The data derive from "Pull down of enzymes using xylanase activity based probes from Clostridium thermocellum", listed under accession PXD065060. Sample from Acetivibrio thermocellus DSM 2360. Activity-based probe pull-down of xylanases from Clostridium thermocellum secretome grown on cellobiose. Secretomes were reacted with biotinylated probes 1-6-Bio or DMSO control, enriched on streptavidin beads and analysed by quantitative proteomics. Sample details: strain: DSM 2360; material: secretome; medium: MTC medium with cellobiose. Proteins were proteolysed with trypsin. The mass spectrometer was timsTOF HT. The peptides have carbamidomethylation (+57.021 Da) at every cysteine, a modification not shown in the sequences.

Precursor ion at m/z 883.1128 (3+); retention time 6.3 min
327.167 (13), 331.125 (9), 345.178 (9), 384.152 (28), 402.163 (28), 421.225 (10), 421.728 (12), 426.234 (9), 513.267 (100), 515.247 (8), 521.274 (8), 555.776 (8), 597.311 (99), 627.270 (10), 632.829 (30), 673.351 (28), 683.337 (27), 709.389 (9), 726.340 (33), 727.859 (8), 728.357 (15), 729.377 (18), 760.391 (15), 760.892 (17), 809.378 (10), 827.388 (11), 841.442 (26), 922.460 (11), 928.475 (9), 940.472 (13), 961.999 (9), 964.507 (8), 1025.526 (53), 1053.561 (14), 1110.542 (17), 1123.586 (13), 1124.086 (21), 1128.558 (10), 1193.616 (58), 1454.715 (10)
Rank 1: DGASAPQVTLSTPSAAPAPSPAPAQETK (very likely, 90%)
PTMs: none | Molecular formula: C113H183N31O42 | Precursor error: +1.1 ppm | Matched intensity: 83% | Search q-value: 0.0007 | Source protein: Biotin/lipoyl attachment domain-containing protein (Cthe_0700, A3DDA6) | Species: Acetivibrio thermocellus
Fragment matches:
327.167 13 internal-ASAP
331.125 9 b4
345.178 9 unknown
384.152 28 b5-H2O
402.163 28 b5
421.225 10 y8(2+)
421.728 12 unknown
426.234 9 internal-PQVT
513.267 100 y10(2+)
515.247 8 unknown
521.274 8 internal-PAPSPA
555.776 8 unknown
597.311 99 y12(2+)
627.270 10 b7
632.829 30 y13(2+)
673.351 28 y6
683.337 27 unknown
709.389 9 unknown
726.340 33 b8
727.859 8 unknown
728.357 15 unknown
729.377 18 unknown
760.391 15 y16(2+)
760.892 17 y16(2+) M+1
809.378 10 b9-H2O
827.388 11 b9
841.442 26 y8
922.460 11 b10-H2O
928.475 9 y9
940.472 13 b10
961.999 9 unknown
964.507 8 unknown
1025.526 53 y10
1053.561 14 unknown
1110.542 17 b12-H2O
1123.586 13 y23(2+)
1124.086 21 y23(2+) M+1
1128.558 10 b12
1193.616 58 y12
1454.715 10 b16